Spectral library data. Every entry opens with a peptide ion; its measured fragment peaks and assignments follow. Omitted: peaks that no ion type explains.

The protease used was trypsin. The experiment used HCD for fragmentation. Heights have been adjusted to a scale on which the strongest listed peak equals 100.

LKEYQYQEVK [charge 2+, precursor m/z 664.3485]
101.071[6][imm. Q] 101.108[2][imm. K] 102.055[3][imm. E] 129.102[100][y1-H2O+] 130.086[7][y1-NH3+]
136.076[7][imm. Y] 147.113[12][y1+] 225.159[3][b2-NH3+] 228.171[1][y2-H2O+] 242.186[8][b2+]
246.181[8][y2+] 353.218[2][b3-H2O+] 357.175[1][int QEV] 357.213[4][y3-H2O+] 371.228[8][b3+]
375.223[3][y3+] 403.160[8][int EYQ-H2O] 420.186[1][int QYQ] 421.170[11][int EYQ] 485.272[2][y4-H2O+]
486.259[3][y4-NH3+] 503.282[5][y4+] 520.238[2][int YQEV] 549.227[2][int QYQE] 584.236[2][int EYQY]
599.294[1][y9-NH3++] 607.805[5][y9++] 666.344[9][y5+] 777.380[3][y6-NH3+] 794.401[3][y6+]
957.468[10][y7+] 1068.496[3][y8-H2O+] 1082.507[1][b8+] 1086.508[14][y8+] 1214.607[1][y9+]
Reliability: firm, 99%